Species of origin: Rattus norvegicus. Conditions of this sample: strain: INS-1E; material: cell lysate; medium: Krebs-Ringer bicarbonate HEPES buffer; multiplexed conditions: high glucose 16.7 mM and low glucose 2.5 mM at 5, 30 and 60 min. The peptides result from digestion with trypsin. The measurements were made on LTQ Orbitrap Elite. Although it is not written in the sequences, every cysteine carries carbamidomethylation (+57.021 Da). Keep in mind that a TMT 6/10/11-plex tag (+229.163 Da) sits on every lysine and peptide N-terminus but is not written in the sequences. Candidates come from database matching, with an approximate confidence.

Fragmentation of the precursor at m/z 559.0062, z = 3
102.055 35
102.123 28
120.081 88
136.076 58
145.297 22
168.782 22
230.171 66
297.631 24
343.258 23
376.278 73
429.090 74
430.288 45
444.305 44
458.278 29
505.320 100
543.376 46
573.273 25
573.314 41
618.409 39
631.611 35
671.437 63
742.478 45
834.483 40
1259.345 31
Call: SLLQAVSELEK
Estimated probability: 0.98
PTMs: only the fixed ones
Chemical formula: C69[13C]8H133N15[15N]2O23
Explained intensity: 53%
Cleavages seen: 8 of 10
Observed mass: 1673.997 Da
Assigned peaks:
376.278: y1
505.320: y2
618.409: y3
834.483: y5
430.288: b2
543.376: b3
671.437: b4
742.478: b5
458.278: y6-H2O^2
102.055: imm. E
230.171: tag ion